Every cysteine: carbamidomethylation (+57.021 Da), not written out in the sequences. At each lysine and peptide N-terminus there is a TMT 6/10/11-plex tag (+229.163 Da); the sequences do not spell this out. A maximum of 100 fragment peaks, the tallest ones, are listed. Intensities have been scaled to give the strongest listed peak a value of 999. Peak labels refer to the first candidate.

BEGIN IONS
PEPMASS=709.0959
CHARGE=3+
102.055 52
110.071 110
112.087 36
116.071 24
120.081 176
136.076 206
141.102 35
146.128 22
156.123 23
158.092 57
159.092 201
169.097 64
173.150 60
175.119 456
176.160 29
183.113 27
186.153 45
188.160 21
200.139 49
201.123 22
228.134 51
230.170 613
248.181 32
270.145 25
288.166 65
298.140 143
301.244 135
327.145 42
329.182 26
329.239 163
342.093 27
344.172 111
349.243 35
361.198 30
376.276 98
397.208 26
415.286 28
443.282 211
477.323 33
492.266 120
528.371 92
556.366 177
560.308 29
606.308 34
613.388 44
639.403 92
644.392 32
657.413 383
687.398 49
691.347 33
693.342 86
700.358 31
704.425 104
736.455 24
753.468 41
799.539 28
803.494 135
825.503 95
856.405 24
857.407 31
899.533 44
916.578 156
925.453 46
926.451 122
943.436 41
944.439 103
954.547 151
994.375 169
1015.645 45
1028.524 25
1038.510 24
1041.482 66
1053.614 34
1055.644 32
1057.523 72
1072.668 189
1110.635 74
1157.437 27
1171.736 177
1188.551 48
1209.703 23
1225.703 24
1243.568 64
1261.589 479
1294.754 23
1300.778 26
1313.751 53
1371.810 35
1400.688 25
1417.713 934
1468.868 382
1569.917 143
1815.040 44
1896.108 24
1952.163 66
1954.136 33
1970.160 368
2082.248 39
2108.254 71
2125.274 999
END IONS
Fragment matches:
2125.274: precursor
230.170: tag ion
175.119: y1
657.413: b4
1468.868: y12
443.282: b2
1072.668: y8
1171.736: y9
556.366: b3
329.239: b1
916.578: y6
954.547: b7
1569.917: y13
298.140: internal PAE
803.494: y5
301.244: a1
704.425: y4
825.503: b6
528.371: a3
639.403: b4-H2O
1110.635: b9
158.092: y1-NH3
102.055: Imm-E
687.398: y4-NH3
1015.645: y7
112.087: Imm-R-NH3
1371.810: y11
1053.614: b8
1055.644: y8-NH3
415.286: a2
397.208: internal PAEV
329.182: internal NIT
1300.778: y10
270.145: internal TPA
736.455: b5-H2O
1209.703: b10
Peptide candidates:
* VNITPAEVGVLVGKDR | 99%
Mods: only the fixed ones | Precursor error: -0.6 ppm | Matched intensity: 52% | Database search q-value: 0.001 | Protein's organism: Homo sapiens | Peptide ends: one end was not made by the enzyme | Order not shown by the fragments: G13-D15

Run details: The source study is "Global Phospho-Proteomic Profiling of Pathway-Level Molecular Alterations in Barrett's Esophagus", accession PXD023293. The sample under study is from Homo sapiens. Sample conditions: material: esophageal biopsy; multiplexed: Barrett's esophagus, paired adjacent normal and non-Barrett's control biopsies. Protein digestion was performed with trypsin. Instrument used: Q Exactive HF-X. Note that fragments of known charge are reported as if singly charged.